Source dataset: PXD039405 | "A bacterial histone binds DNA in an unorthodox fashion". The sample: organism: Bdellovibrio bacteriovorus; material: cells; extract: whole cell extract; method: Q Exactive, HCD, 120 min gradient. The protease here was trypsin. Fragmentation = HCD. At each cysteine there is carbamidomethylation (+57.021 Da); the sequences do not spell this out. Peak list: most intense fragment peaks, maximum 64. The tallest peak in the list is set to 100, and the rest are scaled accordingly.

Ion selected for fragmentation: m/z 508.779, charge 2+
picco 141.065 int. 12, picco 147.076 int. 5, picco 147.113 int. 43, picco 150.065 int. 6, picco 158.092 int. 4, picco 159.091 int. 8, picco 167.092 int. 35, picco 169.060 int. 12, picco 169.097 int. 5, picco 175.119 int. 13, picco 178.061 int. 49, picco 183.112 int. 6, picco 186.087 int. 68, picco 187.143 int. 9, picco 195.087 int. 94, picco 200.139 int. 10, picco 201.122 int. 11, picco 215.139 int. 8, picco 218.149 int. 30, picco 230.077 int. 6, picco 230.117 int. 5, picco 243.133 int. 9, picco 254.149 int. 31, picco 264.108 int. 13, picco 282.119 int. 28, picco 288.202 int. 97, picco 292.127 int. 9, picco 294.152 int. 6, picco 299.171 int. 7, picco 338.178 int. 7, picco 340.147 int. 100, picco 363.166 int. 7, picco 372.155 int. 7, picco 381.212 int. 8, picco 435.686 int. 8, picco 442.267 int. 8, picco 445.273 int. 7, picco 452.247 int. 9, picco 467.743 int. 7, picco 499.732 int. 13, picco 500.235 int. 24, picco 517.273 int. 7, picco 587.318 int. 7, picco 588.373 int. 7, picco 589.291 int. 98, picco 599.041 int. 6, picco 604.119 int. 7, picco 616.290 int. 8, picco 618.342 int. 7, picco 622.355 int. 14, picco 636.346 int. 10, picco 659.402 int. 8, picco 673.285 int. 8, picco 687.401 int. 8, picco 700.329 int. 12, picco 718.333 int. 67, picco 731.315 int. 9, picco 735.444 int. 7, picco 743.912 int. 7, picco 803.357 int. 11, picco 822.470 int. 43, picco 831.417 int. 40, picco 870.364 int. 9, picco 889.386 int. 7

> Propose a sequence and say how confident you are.
GHSLLGAYAK (very strong)

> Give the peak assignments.
147.113: y1
218.149: y2
381.212: y3
452.247: y4
622.355: y6
735.444: y7
822.470: y8
195.087: b2
282.119: b3
636.346: b7
200.139: y2-H2O
201.122: y2-NH3
264.108: b3-H2O
167.092: a2
292.127: internal GAY
363.166: internal GAYA
Probably mixed in: ANLEGEDIR/2 at m/z 508.75, with y1 175.119, b2 186.087, y2 288.202, b3 299.171, y5 589.291, y6 718.333, y7 831.417